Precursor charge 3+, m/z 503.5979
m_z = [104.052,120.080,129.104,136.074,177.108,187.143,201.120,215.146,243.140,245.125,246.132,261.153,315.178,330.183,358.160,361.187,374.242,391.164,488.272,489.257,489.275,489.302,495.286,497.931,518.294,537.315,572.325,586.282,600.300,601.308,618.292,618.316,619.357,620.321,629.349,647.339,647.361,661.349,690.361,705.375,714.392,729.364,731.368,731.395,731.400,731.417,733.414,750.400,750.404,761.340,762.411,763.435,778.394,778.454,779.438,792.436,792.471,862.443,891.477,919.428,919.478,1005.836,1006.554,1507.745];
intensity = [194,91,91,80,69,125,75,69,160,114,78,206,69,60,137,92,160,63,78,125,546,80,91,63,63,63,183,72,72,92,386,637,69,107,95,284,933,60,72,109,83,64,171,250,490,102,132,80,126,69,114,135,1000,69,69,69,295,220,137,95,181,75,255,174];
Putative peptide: KVNFTGMLEDLNK 99%
Modifications: none
Molecular formula: C66H109N17O21S
Error: +0.9 ppm
Explained intensity: 50%
Backbone bonds with an ion: 6 of 12
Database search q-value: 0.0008
Neutral mass: 1507.772 Da
Order not shown by the fragments: K1-F4, T5-G6, E9-D10, N12-K13
Interpreted peaks: M immonium (104.052) | F immonium (120.080) | y1-H2O (129.104) | y2 (261.153) | b6-H2O++ (315.178) | int(LED) (358.160) | int(VNF) (361.187) | y3 (374.242) | b4 (489.275) | prec-NH3+++ (497.931) | b5-H2O (572.325) | y5-H2O (600.300) | y5 (618.316) | a6 (619.357) | b6-H2O (629.349) | b6 (647.361) | y6 (731.395) | a7 (750.400) | b7 (778.394) | y7 (862.443) | b8 (891.477)

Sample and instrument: The biological material was derived from Schistosoma haematobium. The sample: strain: Egyptian strain. The protein sample was treated with trypsin for digestion. The instrument was TripleTOF 5600.